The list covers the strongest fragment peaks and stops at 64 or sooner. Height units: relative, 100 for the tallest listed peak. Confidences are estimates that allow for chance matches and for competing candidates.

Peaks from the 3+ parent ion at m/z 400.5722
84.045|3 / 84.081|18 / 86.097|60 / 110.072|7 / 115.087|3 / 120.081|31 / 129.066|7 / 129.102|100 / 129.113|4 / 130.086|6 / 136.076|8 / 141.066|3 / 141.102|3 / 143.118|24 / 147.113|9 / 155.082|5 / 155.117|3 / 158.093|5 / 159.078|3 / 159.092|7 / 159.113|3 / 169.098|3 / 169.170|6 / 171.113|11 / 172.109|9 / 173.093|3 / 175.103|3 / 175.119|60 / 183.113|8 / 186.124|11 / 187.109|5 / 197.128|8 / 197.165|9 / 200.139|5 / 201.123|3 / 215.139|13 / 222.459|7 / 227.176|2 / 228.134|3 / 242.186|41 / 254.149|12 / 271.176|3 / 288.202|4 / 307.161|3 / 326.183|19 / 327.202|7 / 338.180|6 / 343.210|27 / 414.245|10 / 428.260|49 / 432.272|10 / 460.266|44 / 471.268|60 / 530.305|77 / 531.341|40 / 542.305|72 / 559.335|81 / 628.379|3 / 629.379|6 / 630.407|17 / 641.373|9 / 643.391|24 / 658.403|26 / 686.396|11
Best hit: RVGFVVAGAPAR (firm, 99%)
Elemental formula: C54H90N18O13
Intensity explained: 51%
Order taken from the database: R1-F4, P10-A11
What each peak is:
b2-NH3(2+): 120.081
internal AG: 129.066
a1: 129.113
internal AP-CO: 141.102
internal VA-CO: 143.118
y1-NH3: 158.093
internal AP: 169.098
internal VA: 171.113
y3(2+): 172.109
y1: 175.119
internal VAG: 228.134
y3-NH3: 326.183
internal VVAG: 327.202
y3: 343.210
y4: 414.245
a4: 432.272
b4: 460.266
y5: 471.268
a5: 531.341
y6: 542.305
b5: 559.335
a6: 630.407
y7: 641.373
b6: 658.403

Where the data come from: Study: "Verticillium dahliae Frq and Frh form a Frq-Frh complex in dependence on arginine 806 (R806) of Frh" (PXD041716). Sample species: Verticillium dahliae JR2. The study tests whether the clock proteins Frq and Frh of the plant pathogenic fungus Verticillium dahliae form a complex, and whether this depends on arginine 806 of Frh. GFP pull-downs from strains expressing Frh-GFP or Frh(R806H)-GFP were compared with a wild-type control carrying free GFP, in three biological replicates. Proteins were subjected to digestion with trypsin. MS used: Q Exactive HF. Where isotope peaks gave a fragment's charge, it was converted to its singly charged m/z.